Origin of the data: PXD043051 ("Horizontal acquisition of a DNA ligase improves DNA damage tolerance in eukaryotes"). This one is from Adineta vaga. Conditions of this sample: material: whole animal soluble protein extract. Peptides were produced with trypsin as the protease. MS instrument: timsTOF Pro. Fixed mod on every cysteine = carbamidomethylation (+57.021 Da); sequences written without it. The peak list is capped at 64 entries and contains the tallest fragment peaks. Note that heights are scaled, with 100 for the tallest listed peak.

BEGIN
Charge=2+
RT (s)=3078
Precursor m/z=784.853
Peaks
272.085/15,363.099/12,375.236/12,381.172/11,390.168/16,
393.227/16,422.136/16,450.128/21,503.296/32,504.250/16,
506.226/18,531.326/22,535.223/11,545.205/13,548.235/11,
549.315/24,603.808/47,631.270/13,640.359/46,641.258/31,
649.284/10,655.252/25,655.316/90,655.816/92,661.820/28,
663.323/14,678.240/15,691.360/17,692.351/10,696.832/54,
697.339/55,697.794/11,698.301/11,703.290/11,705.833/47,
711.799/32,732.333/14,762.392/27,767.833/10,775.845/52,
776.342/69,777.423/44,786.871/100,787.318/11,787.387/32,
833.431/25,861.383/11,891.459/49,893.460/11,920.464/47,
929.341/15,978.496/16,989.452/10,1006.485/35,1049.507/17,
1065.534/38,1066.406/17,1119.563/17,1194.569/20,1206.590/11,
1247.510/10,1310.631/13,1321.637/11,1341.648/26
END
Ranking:
* SCDSLDNHHGWIK (medium, 70%)
* SCDSIDNHHGWIK (very low, 30%)
Mass alone cannot separate the I and L versions.
Observed mass: 1567.691 Da
Annotated peaks (top candidate): y(4) at 503.296, y(5) at 640.359, y(6) at 777.423, y(7) at 891.459, y(8) at 1006.485, y(9) at 1119.563, y(10) at 1206.590, y(10)^2 at 603.808, y(11) at 1321.637, b(3) at 363.099, b(4) at 450.128, b(6) at 678.240, b(8) at 929.341, b(9) at 1066.406, b(11)^2 at 655.252, b(12)^2 at 711.799, y(8)-NH3 at 989.452, y(12)-H2O^2 at 732.333, b(5)-H2O at 545.205, b(12)-NH3^2 at 703.290, a(4) at 422.136, prec-H2O^2 at 775.845, prec-NH3^2 at 776.342